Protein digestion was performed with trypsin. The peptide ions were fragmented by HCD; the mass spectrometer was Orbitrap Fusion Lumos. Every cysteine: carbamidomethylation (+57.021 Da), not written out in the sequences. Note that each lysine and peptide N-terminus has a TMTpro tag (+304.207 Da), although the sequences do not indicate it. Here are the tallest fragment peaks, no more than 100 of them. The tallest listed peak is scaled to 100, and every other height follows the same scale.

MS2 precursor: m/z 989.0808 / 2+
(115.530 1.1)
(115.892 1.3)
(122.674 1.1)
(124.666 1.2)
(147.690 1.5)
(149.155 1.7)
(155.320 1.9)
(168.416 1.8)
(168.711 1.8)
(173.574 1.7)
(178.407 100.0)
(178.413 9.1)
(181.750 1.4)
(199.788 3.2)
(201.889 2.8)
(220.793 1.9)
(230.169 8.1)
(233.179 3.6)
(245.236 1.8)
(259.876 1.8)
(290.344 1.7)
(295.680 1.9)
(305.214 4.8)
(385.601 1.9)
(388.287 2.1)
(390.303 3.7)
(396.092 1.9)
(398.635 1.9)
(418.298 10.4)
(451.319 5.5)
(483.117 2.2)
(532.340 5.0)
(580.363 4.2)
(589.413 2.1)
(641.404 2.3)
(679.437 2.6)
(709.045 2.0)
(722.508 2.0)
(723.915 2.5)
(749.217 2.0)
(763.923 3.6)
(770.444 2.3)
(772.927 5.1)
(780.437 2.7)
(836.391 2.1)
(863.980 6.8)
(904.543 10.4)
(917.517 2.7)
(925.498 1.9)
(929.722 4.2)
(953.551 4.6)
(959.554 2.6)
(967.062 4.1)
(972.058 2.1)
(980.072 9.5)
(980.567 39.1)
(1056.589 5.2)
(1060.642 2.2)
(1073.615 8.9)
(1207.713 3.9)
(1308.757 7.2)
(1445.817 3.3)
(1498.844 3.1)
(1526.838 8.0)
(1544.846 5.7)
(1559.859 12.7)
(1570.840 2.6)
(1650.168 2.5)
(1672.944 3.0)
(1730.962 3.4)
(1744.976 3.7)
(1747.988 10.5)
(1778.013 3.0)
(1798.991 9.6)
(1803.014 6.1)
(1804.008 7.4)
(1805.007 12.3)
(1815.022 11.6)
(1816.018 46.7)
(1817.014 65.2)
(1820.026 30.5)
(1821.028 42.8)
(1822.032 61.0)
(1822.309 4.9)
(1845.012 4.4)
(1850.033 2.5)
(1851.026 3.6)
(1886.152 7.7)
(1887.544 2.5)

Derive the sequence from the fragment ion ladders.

The precursor, m/z 989.0808 with charge state 2+, has neutral mass 1976.147 Da.

From a start of water plus a proton (19.018), the y ions read from the C-terminal end:
y1 451.319: +432.301 = K(+304.21)
y2 580.363: +129.044 = E
y3 679.437: +99.074 = V
y5 904.543: +225.106 = a gap that may be P + Q (this step gives no order)
y6 1060.642: +156.099 = R
y7 1207.713: +147.071 = F
y8 1308.757: +101.044 = T
y9 1445.817: +137.060 = H
y10 1559.859: +114.042 = N
From the last y ion to the whole peptide (MH+): 417.30 = L/I with the terminal +304.21

Series: b; read from: N-terminus; start: a proton (1.007):
b1 418.298: +417.291 = L/I with the terminal +304.21
b2 532.340: +114.042 = N
b4 770.444: +238.104 = a gap that may be H + T (this step gives no order)
b5 917.517: +147.073 = F
b6 1073.615: +156.098 = R
b(n) 1526.838: +453.223 = a stretch of undetermined residues
MH+ - H2O - last b ion: 432.31 = K(+304.21)

What the steps support is LNHTFR(225.106 Da)VEK; they leave the rest open. I and L are not distinguished.

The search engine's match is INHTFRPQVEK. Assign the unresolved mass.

- PQ: calculated 225.111, observed 225.106
Total: 1976.145 Da calculated, 1976.147 Da from the precursor.

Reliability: 0.99
Interpreted peaks: {"451.32": "y1", "580.36": "y2", "679.44": "y3", "904.54": "y5", "1060.64": "y6", "1207.71": "y7", "1308.76": "y8", "1445.82": "y9", "1559.86": "y10", "780.44": "y10^2", "418.30": "b1", "532.34": "b2", "770.44": "b4", "917.52": "b5", "1073.62": "b6", "1526.84": "b10", "763.92": "b10^2", "1056.59": "b6-17", "390.30": "a1", "641.40": "a3", "1498.84": "a10", "980.07": "precursor-18^2", "980.57": "precursor-17^2", "305.21": "whole tag"}